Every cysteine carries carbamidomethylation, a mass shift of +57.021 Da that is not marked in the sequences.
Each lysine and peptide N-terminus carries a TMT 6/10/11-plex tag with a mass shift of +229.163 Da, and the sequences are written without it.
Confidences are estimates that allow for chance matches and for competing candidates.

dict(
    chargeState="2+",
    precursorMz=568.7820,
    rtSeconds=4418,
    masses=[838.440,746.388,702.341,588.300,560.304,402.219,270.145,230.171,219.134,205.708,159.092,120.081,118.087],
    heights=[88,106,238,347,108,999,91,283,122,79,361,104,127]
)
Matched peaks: 118.087 = y1; 219.134 = y2; 402.219 = b2; 588.300 = b3; 560.304 = a3; 159.092 = immonium W; 230.171 = cleaved tag
Candidates:
- GDWWGSTV	very strong, 98%
Monoisotopic mass: 1135.5501 Da; Mass error: -0.6 ppm; Share of listed intensity explained: 77%; Cleavages seen: 4 of 7; Organism: Danio rerio; Termini: one end was not made by the enzyme; Residues whose order the peaks leave open: G1-D2, W4-S6

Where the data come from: Origin (species): Danio rerio. Experimental condition: material: liver; time: 21 days exposure. The peptides come from proteins digested with trypsin. Data were collected on Q Exactive.